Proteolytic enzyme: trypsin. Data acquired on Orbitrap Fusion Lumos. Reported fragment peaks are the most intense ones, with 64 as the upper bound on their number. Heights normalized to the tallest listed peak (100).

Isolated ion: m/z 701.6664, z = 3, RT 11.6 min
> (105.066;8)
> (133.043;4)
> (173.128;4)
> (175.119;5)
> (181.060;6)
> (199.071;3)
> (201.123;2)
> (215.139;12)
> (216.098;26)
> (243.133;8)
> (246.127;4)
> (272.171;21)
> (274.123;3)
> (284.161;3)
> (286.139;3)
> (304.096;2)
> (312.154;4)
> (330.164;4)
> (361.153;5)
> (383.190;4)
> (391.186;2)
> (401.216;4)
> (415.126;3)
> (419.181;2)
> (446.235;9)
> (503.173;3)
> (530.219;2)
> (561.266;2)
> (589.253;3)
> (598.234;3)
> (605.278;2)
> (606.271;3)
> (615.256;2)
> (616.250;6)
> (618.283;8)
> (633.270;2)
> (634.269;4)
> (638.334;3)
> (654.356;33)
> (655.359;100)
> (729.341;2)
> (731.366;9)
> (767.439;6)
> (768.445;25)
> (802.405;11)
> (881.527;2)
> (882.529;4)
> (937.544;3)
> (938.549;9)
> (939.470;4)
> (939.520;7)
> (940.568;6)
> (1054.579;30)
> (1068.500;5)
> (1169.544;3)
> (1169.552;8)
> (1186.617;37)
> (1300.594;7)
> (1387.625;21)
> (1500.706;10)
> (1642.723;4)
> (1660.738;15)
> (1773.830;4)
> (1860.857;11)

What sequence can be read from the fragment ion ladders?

Given a precursor m/z of 701.6664 and a charge of 3+, the neutral mass equals 2101.977 Da.

y series (read from the C-terminus; start 19.018, water plus a proton):
y1 175.119: +156.101 = R
y? 446.235: +271.116 = a gap (could be D + R, in either order)
y? 561.266: +115.031 = D
y? 618.283: +57.017 = G
y? 731.366: +113.083 = L/I
y? 802.405: +71.039 = A
y? 939.470: +137.065 = H
y? 1068.500: +129.030 = E
y? 1169.552: +101.052 = T
y? 1300.594: +131.042 = M
y? 1387.625: +87.031 = S
y? 1500.706: +113.081 = L/I
y? 1660.738: +160.032 = C(+57.02)
y? 1773.830: +113.092 = L/I
y? 1860.857: +87.027 = S
What is left from the last y ion to MH+: 242.13 = a gap (could be E + L/I, or K + N, in either order)

b ions: N-terminus first, starting mass one proton (1.007):
b2 243.133: +242.126 = a gap (could be E + L/I, or K + N, in either order)
b3 330.164: +87.031 = S

From these steps alone: [242.126]SLC[Carbamidomethyl]LSMTEHALGD[271.116]R. L is written for L/I.

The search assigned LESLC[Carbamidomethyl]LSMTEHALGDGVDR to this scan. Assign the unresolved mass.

Gap 242.126 -> LE (242.127)
Gap 271.116 -> GVD (271.117)
Whole peptide: calculated 2101.977 Da, measured 2101.977.

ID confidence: 99%
Fragment annotation: 1387.625 y13; 1660.738 y15; 215.139 a2; 1860.857 y17; 802.405 y8; 1500.706 y14; 446.235 y4; 731.366 y7; 243.133 b2; 1169.552 y11; 618.283 y6; 1300.594 y12; 175.119 y1; 1068.500 y10; 361.153 int SLC[Carbamidomethyl]; 133.043 Imm-C(cam); 312.154 b3-H2O; 330.164 b3; 1642.723 y15-H2O; 939.470 y9; 1773.830 y16; 286.139 int LGD; 561.266 y5